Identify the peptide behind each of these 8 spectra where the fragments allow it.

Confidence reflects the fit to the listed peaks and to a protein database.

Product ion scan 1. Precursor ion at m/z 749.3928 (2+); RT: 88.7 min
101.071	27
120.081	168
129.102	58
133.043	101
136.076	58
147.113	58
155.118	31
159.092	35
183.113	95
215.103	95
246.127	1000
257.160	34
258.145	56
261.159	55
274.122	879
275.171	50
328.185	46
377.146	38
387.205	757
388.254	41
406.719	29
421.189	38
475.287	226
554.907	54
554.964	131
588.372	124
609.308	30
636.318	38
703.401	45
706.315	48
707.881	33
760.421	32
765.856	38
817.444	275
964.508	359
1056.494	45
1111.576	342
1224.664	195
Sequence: C[+57.0215]LLFFGGDISIQK
Certainty: almost certain
Molecular formula: C69H108N16O19S
Cleavages seen: 11 of 12
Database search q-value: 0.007
Annotation:
mz,ion
147.113,y1
275.171,y2
388.254,y3
475.287,y4
588.372,y5
703.401,y6
760.421,y7
817.444,y8
964.508,y9
1111.576,y10
1224.664,y11
274.122,b2
387.205,b3
129.102,y1-H2O
257.160,y2-H2O
258.145,y2-NH3
133.043,a1
246.127,a2
261.159,internal-LF
377.146,internal-FGGD
101.071,imm(Q)
120.081,imm(F)

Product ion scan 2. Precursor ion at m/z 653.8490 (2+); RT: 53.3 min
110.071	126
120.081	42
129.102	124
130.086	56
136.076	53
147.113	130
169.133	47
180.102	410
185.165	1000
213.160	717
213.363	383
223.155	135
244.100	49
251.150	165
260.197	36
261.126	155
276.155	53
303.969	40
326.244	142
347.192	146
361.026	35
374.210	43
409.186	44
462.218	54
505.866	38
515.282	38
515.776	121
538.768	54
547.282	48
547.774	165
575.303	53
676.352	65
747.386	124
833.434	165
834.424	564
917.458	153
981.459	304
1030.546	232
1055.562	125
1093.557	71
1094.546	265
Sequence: VILM[+15.9949]SATLN[+0.9840]AEK
Certainty: almost certain
Molecular formula: C56H99N13O20S
Cleavages seen: 10 of 11
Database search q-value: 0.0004
Annotation:
mz,ion
147.113,y1
276.155,y2
347.192,y3
462.218,y4
575.303,y5
676.352,y6
747.386,y7
834.424,y8
981.459,y9
1094.546,y10
547.774,y10++
213.160,b2
326.244,b3
129.102,y1-H2O
130.086,y1-NH3
917.458,y9-CH4SO
1030.546,y10-CH4SO
515.776,y10-CH4SO++
538.768,y10-H2O++
185.165,a2
261.126,internal-LM[+15.9949]
374.210,internal-ILM[+15.9949]

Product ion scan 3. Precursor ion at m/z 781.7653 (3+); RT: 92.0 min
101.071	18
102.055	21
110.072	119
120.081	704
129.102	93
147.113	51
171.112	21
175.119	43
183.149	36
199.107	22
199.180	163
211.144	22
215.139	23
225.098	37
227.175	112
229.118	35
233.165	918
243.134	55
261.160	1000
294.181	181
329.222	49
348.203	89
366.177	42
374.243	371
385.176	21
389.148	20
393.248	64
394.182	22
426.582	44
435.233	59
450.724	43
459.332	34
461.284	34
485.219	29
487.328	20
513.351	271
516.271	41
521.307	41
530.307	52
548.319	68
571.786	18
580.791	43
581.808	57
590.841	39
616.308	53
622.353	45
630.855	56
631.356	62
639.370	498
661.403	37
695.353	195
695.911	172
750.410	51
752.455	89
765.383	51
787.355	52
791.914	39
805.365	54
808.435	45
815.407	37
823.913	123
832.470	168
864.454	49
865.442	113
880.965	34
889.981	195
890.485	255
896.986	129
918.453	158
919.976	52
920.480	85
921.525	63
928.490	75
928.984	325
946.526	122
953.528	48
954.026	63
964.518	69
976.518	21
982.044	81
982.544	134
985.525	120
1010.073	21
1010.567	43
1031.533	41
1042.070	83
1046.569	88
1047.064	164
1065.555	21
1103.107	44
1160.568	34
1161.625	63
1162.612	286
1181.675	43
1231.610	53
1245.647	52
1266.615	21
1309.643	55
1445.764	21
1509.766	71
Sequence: FLIIPLHSLM[+15.9949]PTVN[+0.9840]QTQVFK
Certainty: highly likely
Molecular formula: C110H175N25O29S
Cleavages seen: 17 of 19
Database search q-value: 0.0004
Annotation:
mz,ion
147.113,y1
294.181,y2
393.248,y3
521.307,y4
622.353,y5
750.410,y6
865.442,y7
964.518,y8
1065.555,y9
1162.612,y10
581.808,y10++
1309.643,y11
1509.766,y13
823.913,y14++
928.984,y16++
985.525,y17++
1042.070,y18++
261.160,b2
374.243,b3
487.328,b4
461.284,b8++
1181.675,b10
129.102,y1-H2O
1245.647,y11-CH4SO
1445.764,y13-CH4SO
791.914,y14-CH4SO++
815.407,y14-NH3++
896.986,y16-CH4SO++
919.976,y16-H2O++
953.528,y17-CH4SO++
976.518,y17-H2O++
1010.073,y18-CH4SO++
630.855,b11-H2O++
233.165,a2
459.332,a4
171.112,internal-PT-CO
183.149,internal-IP-CO
199.107,internal-PT
199.180,internal-LI-CO
211.144,internal-IP
225.098,internal-HS
227.175,internal-LI
348.203,internal-PLH
435.233,internal-PLHS
485.219,internal-HSLM[+15.9949]
548.319,internal-PLHSL
695.353,internal-PLHSLM[+15.9949]
101.071,imm(Q)
110.072,imm(H)
120.081,imm(F)
631.356,b11-H2O++ iso1
920.480,y16-H2O++ iso1
954.026,y17-CH4SO++ iso1
1010.567,y18-CH4SO++ iso1

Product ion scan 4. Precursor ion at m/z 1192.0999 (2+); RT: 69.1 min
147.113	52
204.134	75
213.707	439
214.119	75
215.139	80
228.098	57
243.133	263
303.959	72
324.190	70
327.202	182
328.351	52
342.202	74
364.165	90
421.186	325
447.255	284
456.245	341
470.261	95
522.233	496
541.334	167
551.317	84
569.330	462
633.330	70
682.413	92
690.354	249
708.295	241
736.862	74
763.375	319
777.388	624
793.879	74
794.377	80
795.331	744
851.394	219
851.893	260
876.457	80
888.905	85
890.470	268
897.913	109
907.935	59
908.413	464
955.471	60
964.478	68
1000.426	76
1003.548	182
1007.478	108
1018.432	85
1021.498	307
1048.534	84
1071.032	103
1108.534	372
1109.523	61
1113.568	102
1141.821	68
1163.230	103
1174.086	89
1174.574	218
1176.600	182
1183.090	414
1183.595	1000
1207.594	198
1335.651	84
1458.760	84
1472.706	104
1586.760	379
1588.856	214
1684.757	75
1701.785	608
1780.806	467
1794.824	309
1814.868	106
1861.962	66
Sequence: ELVNLIN[+0.9840]NHQVTVISGETGC[+57.0215]GK
Certainty: more likely than not
Other contenders: ELVNLINN[+0.9840]HQVTVISGETGC[+57.0215]GK, less likely
Localization is not certain.
Annotation, assuming the first:
mz,ion
147.113,y1
204.134,y2
364.165,y3
421.186,y4
522.233,y5
708.295,y7
795.331,y8
908.413,y9
1007.478,y10
1108.534,y11
1207.594,y12
1335.651,y13
1472.706,y14
736.862,y14++
1586.760,y15
793.879,y15++
1701.785,y16
851.394,y16++
1814.868,y17
907.935,y17++
964.478,y18++
1021.498,y19++
1071.032,y20++
243.133,b2
342.202,b3
456.245,b4
569.330,b5
682.413,b6
1048.534,b9
1176.600,b10
1588.856,b14
1861.962,b17
1684.757,y16-NH3
955.471,y18-H2O++
324.190,b3-H2O
551.317,b5-H2O
1458.760,b13-NH3
215.139,a2
541.334,a5
1183.090,precursor-H2O++
1183.595,precursor-NH3++
214.119,internal-VN
327.202,internal-LVN
794.377,y15++ iso1
851.893,y16++ iso1

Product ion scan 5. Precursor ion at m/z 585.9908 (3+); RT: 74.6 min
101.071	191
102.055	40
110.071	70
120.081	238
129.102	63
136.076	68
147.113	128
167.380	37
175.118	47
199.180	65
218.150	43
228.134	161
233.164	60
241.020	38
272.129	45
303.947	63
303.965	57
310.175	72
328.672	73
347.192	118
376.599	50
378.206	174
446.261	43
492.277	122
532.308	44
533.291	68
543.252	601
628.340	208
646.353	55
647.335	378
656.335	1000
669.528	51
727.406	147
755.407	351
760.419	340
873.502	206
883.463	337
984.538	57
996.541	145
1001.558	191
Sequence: REEQIVQLLNSVQ[+0.9840]AK
Certainty: highly likely
Molecular formula: C75H130N22O26
Cleavages seen: 11 of 14
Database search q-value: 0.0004
Annotation:
mz,ion
147.113,y1
218.150,y2
347.192,y3
446.261,y4
533.291,y5
647.335,y6
760.419,y7
873.502,y8
1001.558,y9
543.252,b4
272.129,b4++
656.335,b5
328.672,b5++
755.407,b6
378.206,b6++
883.463,b7
996.541,b8
129.102,y1-H2O
984.538,y9-NH3
492.277,y9-H2O++
628.340,a5
727.406,a6
228.134,internal-VQ
101.071,imm(Q)
102.055,imm(E)

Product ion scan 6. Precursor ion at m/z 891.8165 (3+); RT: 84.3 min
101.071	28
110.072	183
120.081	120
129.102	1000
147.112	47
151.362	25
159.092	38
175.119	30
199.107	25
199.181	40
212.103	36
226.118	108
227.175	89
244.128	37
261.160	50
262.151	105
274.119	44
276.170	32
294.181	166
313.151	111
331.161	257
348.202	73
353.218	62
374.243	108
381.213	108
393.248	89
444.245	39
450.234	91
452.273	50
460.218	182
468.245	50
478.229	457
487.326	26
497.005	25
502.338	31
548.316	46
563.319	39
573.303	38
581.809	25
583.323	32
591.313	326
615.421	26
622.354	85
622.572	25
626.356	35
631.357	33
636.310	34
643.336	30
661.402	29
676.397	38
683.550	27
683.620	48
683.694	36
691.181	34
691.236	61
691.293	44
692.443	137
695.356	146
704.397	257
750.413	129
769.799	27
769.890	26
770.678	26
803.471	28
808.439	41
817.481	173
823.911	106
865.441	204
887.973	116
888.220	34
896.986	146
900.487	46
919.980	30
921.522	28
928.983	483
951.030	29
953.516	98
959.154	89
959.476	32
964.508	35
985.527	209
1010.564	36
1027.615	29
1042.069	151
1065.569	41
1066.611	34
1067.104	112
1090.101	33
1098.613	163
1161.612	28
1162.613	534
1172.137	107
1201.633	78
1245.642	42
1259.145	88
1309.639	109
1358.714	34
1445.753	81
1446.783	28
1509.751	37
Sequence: SDKFLIIPLHSLM[+15.9949]PTVN[+0.9840]QTQVFK
Certainty: almost certain
Molecular formula: C123H197N29O35S
Cleavages seen: 19 of 22
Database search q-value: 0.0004
Annotation:
mz,ion
147.112,y1
294.181,y2
393.248,y3
261.160,y4++
622.354,y5
750.413,y6
865.441,y7
964.508,y8
1065.569,y9
1162.613,y10
581.809,y10++
1309.639,y11
1509.751,y13
823.911,y14++
928.983,y16++
985.527,y17++
1042.069,y18++
1098.613,y19++
1172.137,y20++
331.161,b3
478.229,b4
591.313,b5
704.397,b6
817.481,b7
1027.615,b9
626.356,b11++
129.102,y1-H2O
276.170,y2-H2O
1245.642,y11-CH4SO
1445.753,y13-CH4SO
896.986,y16-CH4SO++
919.980,y16-H2O++
1066.611,y19-CH4SO++
1090.101,y19-NH3++
313.151,b3-H2O
460.218,b4-H2O
573.303,b5-H2O
953.516,b17-H2O++
450.234,a4
563.319,a5
676.397,a6
199.107,internal-PT
199.181,internal-LI-CO
227.175,internal-LI
244.128,internal-DK
348.202,internal-PLH
374.243,internal-FLI
487.326,internal-FLII
502.338,internal-KFLI
548.316,internal-PLHSL
695.356,internal-PLHSLM[+15.9949]
101.071,imm(Q)
110.072,imm(H)
120.081,imm(F)

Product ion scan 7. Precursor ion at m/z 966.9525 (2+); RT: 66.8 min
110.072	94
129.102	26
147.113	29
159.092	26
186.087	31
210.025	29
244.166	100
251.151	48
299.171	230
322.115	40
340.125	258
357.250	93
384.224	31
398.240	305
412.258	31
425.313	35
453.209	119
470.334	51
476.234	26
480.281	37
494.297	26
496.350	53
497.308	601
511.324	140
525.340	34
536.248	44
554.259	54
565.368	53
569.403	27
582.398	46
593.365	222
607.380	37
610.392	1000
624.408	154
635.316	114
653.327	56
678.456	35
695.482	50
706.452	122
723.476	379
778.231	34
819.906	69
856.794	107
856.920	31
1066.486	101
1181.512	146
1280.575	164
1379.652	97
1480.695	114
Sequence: SDHLTVVN[+0.9840]AFEGWEEAK
Certainty: almost certain
Molecular formula: C86H125N21O30
Cleavages seen: 8 of 16
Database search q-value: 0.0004
Annotation:
mz,ion
147.113,y1
476.234,y4
1066.486,y9
1181.512,y10
1280.575,y11
1379.652,y12
1480.695,y13
340.125,b3
453.209,b4
554.259,b5
653.327,b6
129.102,y1-H2O
856.920,y15-H2O++
322.115,b3-H2O
536.248,b5-H2O
635.316,b6-H2O
110.072,imm(H)
159.092,imm(W)

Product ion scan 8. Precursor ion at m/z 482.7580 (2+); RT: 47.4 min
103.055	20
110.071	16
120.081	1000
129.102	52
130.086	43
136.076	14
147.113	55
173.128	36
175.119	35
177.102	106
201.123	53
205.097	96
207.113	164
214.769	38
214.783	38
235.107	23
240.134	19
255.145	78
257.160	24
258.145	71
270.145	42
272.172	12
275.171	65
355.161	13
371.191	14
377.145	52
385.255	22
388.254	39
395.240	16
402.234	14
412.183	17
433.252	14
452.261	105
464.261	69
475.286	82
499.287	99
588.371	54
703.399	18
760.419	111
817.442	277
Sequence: FGGDISIQK
Certainty: almost certain
Molecular formula: C43H69N11O14
Cleavages seen: 8 of 8
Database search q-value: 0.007
Annotation:
mz,ion
147.113,y1
275.171,y2
388.254,y3
475.286,y4
588.371,y5
703.399,y6
760.419,y7
817.442,y8
205.097,b2
377.145,b4
129.102,y1-H2O
130.086,y1-NH3
257.160,y2-H2O
258.145,y2-NH3
177.102,a2
173.128,internal-IS-CO
201.123,internal-IS
120.081,imm(F)

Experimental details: In terms of species, the sample is from Mus musculus. Cleavage enzyme: trypsin. The peptides were measured on Q Exactive HF.